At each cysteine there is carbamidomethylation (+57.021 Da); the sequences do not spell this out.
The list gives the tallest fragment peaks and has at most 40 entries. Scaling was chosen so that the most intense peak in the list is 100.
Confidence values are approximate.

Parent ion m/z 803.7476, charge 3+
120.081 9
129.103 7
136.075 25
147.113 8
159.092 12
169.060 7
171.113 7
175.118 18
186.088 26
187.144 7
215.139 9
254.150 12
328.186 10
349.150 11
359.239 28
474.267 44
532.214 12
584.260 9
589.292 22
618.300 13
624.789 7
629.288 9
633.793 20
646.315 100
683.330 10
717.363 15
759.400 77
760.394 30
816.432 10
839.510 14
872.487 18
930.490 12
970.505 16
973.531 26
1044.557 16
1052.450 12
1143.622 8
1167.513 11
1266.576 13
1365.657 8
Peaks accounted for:
  175.118 y_1 +R
  359.239 y_3 +AL
  474.267 y_4 +D
  589.292 y_5 +N(deam)
  646.315 y_6 +G
  759.400 y_7 +L
  872.487 y_8 +I
  973.531 y_9 +T
  1044.557 y_10 +A
  1143.622 y_11 +V
  930.490 y_19(2+)
  186.088 b_2 +AN
  349.150 b_3 +Y
  1167.513 b_12
  584.260 b_12(2+)
  1266.576 b_13 +V
  633.793 b_13(2+)
  1365.657 b_14 +V
  683.330 b_14(2+)
  629.288 y_6-NH3
  169.060 b_2-NH3
  532.214 b_5-H2O
  624.789 b_13-H2O(2+)
  171.113 internal-AV
  187.144 internal-TI-CO
  215.139 internal-TI
  136.075 Imm-Y
Match: ANYSNPPSHGAAVVATILGN(deam)DALR
Reliability: 98%
Modified residues: deamidation on N20 | Chemical formula: C104H165N31O35 | Precursor error: +5.2 ppm | Bonds covered: 14 of 23 | Precursor neutral mass: 2408.221 Da | Order taken from the database: A1-N2, S4-N5, P6-A12, A22-L23

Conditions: Enzymatic digestion was performed using trypsin. The measurements used Q Exactive as the mass spectrometer and HCD for fragmentation.